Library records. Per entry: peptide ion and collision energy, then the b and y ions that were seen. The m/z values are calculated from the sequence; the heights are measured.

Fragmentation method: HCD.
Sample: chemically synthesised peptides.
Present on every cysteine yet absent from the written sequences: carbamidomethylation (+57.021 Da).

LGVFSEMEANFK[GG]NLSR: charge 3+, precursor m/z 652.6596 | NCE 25
171.113 | 13% [b2]
175.119 | 3% [y1]
262.151 | 7% [y2]
270.181 | 23% [b3]
366.212 | 1% [y5 2+]
375.235 | 3% [y3]
417.250 | 5% [b4]
439.746 | 6% [y6 2+]
489.278 | 14% [y4]
496.767 | 4% [y7 2+]
504.282 | 1% [b5]
532.286 | 4% [y8 2+]
596.807 | 4% [y9 2+]
633.324 | 1% [b6]
662.327 | 13% [y10 2+]
726.849 | 14% [y11 2+]
731.416 | 11% [y5]
764.365 | 1% [b7]
770.365 | 60% [y12 2+]
843.899 | 100% [y13 2+]
878.484 | 6% [y6]
893.433 | 19% [y14 2+]
921.944 | 43% [y15 2+]
964.444 | 1% [b9]
992.527 | 9% [y7]
1063.564 | 8% [y8]
1078.487 | 2% [b10]
1192.607 | 5% [y9]
1323.647 | 3% [y10]

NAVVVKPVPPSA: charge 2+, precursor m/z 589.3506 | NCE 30
186.087 | 46% [b2]
274.140 | 18% [y3]
285.156 | 69% [b3]
371.193 | 100% [y4]
384.224 | 19% [b4]
483.293 | 6% [b5]
532.329 | 9% [y11 2+]
567.314 | 13% [y6]
695.409 | 12% [y7]
794.477 | 27% [y8]
807.509 | 24% [b8]
893.545 | 56% [y9]
904.561 | 5% [b9]
992.614 | 23% [y10]

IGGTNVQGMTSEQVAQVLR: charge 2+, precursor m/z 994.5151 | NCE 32
171.113 | 5% [b2]
175.119 | 25% [y1]
228.134 | 9% [b3]
288.203 | 20% [y2]
329.182 | 6% [b4]
387.271 | 10% [y3]
443.225 | 8% [b5]
515.330 | 13% [y4]
542.293 | 16% [b6]
586.367 | 30% [y5]
670.352 | 5% [b7]
685.436 | 11% [y6]
813.494 | 14% [y7]
942.537 | 13% [y8]
1029.569 | 33% [y9]
1130.616 | 55% [y10]
1261.657 | 21% [y11]
1318.678 | 100% [y12]
1402.663 | 4% [b14]
1446.737 | 72% [y13]
1545.805 | 17% [y14]

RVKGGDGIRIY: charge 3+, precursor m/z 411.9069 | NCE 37
182.081 | 19% [y1]
221.150 | 17% [b4 2+]
249.661 | 11% [b5 2+]
256.177 | 36% [b2]
295.165 | 5% [y2]
307.174 | 10% [b6 2+]
311.190 | 2% [y5 2+]
335.685 | 2% [b7 2+]
384.272 | 21% [b3]
392.227 | 4% [b8 2+]
441.293 | 8% [b4]
451.266 | 47% [y3]
470.278 | 15% [b9 2+]
489.772 | 1% [y9 2+]
498.315 | 27% [b5]
564.350 | 19% [y4]
613.342 | 10% [b6]
621.372 | 100% [y5]
670.363 | 11% [b7]
736.399 | 19% [y6]
783.447 | 5% [b8]
793.420 | 10% [y7]
850.442 | 18% [y8]
978.537 | 2% [y9]

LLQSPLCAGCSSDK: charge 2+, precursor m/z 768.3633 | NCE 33
147.113 | 7% [y1]
227.175 | 27% [b2]
262.140 | 5% [y2]
349.172 | 5% [y3]
355.234 | 21% [b3]
436.204 | 10% [y4]
442.266 | 7% [b4]
442.665 | 2% [y8 2+]
539.319 | 1% [b5]
547.734 | 36% [y10 2+]
591.250 | 8% [y11 2+]
596.234 | 8% [y5]
653.256 | 33% [y6]
655.279 | 3% [y12 2+]
724.293 | 34% [y7]
884.324 | 42% [y8]
997.408 | 14% [y9]
1094.460 | 100% [y10]
1181.493 | 62% [y11]
1309.551 | 8% [y12]
1422.635 | 1% [y13]